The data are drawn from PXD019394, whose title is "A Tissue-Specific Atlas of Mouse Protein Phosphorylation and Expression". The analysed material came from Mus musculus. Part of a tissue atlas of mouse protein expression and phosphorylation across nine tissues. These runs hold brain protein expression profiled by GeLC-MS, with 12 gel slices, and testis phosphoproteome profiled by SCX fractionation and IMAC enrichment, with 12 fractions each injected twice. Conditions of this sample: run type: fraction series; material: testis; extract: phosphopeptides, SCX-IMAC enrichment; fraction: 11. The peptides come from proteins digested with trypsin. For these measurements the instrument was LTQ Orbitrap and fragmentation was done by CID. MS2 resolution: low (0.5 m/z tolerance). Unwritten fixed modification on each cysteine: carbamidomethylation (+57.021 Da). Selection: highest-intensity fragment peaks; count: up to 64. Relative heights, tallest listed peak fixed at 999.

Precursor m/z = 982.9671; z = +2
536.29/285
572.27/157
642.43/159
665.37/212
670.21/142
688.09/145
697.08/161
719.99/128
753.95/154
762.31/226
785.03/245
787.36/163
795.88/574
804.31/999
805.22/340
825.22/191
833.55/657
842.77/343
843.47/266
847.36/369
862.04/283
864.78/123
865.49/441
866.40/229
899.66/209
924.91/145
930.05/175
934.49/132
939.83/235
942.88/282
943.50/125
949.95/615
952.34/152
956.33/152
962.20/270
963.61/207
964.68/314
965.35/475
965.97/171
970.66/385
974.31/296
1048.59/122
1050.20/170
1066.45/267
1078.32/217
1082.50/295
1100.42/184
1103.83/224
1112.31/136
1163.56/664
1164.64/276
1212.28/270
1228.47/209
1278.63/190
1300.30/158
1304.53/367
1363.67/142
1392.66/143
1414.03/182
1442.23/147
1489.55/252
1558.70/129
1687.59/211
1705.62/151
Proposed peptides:
  [Gln->pyro-Glu]-QMDTNNDGKLSLEEFIK [0.99]
Modifications: cyclisation to pyroglutamate on the N-terminus | Share of listed intensity explained: 31% | Bonds covered: 11 of 16 | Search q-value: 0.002 | Protein's organism: Mus musculus
Fragment ions:
536.29 y4
665.37 y5
670.21 b6-NH3
697.08 y12²⁺
753.95 y13²⁺
804.31 y14²⁺
862.04 y15²⁺
865.49 y7
866.40 y7+i
1082.50 b10-H2O
1100.42 b10
1163.56 y10
1164.64 y10+i
1278.63 y11
1392.66 y12
1558.70 b14
1687.59 b15-H2O
1705.62 b15